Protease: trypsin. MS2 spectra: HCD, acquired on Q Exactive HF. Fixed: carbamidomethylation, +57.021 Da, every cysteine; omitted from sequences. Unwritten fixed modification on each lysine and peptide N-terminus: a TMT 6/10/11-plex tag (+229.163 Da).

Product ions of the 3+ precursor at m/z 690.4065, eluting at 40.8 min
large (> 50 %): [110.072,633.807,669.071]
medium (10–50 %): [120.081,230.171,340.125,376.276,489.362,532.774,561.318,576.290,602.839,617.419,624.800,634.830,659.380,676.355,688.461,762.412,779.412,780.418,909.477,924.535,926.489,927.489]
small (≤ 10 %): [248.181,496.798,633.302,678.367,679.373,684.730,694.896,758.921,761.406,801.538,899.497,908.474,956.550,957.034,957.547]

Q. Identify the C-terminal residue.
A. Lysine, written K.

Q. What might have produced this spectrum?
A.
1. EKFEEM[Oxidation]IAQIK, confident, 99%

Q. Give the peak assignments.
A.
ion	m/z
prec-CH4SO^3+	669.071
y1	376.276
Imm-F	120.081
whole tag	230.171
y4	688.461
b6^2+	634.830
y2	489.362
y3	617.419
b5^2+	561.318
b4^2+	496.798
prec-NH3^3+	684.730
y5	801.538

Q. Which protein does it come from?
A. T-complex protein 1 subunit epsilon (Cct5, Q68FQ0), residues 283 to 293.

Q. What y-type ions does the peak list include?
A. y1, y2, y3, y4 and y5.